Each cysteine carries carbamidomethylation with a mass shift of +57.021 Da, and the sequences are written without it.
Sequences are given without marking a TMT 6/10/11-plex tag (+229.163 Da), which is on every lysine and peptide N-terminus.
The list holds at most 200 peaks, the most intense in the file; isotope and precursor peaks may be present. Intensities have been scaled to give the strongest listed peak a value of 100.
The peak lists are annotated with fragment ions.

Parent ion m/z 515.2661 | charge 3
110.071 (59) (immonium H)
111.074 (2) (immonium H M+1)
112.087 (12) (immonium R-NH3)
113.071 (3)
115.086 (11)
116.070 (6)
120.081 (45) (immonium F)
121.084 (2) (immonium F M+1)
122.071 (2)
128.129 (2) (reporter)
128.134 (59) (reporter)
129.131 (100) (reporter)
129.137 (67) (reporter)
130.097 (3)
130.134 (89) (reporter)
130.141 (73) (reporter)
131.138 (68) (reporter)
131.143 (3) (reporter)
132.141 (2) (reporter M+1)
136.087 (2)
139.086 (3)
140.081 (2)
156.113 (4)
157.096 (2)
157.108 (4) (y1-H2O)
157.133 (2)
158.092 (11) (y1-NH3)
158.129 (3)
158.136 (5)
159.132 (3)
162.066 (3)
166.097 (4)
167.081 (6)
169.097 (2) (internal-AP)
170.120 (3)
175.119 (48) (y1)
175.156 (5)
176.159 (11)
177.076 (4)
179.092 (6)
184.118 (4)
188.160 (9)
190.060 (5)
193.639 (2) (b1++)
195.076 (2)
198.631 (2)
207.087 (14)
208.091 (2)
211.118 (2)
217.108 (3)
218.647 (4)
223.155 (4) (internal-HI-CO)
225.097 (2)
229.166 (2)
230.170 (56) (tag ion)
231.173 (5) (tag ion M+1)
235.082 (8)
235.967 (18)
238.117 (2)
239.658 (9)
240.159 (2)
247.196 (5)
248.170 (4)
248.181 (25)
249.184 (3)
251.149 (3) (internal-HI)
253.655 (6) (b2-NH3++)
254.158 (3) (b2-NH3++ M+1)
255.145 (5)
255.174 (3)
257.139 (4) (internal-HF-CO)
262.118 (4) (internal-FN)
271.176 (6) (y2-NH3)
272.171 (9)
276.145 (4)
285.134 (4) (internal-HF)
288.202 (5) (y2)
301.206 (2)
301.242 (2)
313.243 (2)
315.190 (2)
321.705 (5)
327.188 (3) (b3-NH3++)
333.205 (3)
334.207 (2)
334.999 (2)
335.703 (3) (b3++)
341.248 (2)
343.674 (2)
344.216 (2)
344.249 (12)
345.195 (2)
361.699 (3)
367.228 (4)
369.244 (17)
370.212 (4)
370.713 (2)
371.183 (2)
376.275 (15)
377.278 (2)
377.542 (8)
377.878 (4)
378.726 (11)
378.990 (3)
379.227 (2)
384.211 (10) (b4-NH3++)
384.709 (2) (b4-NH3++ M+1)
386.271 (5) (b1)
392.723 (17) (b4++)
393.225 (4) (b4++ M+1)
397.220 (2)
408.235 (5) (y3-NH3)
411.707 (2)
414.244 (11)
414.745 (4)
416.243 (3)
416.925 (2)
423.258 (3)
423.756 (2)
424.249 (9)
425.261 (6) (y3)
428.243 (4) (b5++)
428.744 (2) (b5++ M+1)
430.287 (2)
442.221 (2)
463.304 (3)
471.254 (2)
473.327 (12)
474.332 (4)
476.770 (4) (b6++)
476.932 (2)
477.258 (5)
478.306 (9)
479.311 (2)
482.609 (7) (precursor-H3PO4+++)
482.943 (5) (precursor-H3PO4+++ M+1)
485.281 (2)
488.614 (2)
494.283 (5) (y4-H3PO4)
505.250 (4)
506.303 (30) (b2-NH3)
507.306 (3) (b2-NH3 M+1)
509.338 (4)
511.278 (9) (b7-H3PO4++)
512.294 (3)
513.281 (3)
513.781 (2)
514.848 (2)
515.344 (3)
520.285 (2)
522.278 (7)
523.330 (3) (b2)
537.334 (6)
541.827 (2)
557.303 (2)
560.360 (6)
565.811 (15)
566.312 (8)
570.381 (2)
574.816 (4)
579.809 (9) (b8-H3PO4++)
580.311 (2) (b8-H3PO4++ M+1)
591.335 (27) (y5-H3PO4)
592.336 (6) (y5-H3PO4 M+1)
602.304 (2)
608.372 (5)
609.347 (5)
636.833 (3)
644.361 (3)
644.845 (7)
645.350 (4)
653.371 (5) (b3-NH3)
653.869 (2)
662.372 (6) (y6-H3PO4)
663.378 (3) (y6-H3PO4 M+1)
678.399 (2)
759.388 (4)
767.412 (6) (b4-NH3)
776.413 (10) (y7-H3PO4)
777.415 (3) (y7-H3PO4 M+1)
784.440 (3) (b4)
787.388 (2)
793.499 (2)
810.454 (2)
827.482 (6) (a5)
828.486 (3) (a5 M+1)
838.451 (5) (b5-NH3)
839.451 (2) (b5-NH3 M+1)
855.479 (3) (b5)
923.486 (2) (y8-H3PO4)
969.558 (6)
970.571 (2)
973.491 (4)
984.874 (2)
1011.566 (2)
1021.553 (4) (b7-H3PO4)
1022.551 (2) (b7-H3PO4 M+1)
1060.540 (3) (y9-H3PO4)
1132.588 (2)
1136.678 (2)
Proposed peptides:
  RHFNAPS(+79.97)HIR (prob. 99%)
Modifications: phosphorylation on S7
Chemical formula: C62[13C]4H104N22[15N]O18P
Error: -0.5 ppm
Share of listed intensity explained: 63%
Bonds covered: 9 of 9
Observed mass: 1542.776 Da

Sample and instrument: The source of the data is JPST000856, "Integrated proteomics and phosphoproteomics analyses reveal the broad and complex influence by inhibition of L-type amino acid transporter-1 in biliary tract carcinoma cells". The biological material was derived from Homo sapiens. Sample conditions: strain: KKU-100; material: biliary tract cancer cells; extract: IMAC phosphopeptide enrichment. Protease: trypsin. The instrument used was Q Exactive.